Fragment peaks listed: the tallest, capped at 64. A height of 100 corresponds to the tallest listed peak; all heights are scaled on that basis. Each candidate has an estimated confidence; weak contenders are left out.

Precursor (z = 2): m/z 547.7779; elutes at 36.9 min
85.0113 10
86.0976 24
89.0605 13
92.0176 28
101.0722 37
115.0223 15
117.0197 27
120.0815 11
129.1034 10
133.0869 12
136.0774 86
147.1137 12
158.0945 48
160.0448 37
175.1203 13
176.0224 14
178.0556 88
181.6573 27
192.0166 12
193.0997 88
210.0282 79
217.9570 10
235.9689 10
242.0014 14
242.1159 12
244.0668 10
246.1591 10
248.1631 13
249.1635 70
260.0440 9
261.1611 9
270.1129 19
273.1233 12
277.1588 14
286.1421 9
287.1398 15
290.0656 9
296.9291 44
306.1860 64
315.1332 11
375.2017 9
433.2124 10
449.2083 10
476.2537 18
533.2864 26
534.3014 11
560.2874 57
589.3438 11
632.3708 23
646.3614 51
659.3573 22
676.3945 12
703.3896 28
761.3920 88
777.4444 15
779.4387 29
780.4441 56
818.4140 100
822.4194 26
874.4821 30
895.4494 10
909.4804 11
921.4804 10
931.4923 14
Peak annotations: [(646.3614, "y5"), (761.3920, "y6"), (818.4140, "y7"), (931.4923, "y8"), (277.1588, "b2"), (449.2083, "b4"), (286.1421, "y2-H2O"), (249.1635, "a2"), (306.1860, "a3"), (86.0976, "imm. L/I"), (136.0774, "imm. Y")]
Hits:
1. YLGDRVSEK(fo) 55%
2. YLGDRVS(fo)EK 10%
3. YILNESEAR 5%
Observed mass: 1093.541 Da

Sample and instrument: Source species: Mus musculus. Conditions of this sample: material: keratinocytes; genotype: Cre-inducible TurboID-MAP3K1 transgenic. Enzyme used for proteolysis: trypsin. Instrument: Orbitrap Eclipse; fragmentation: HCD.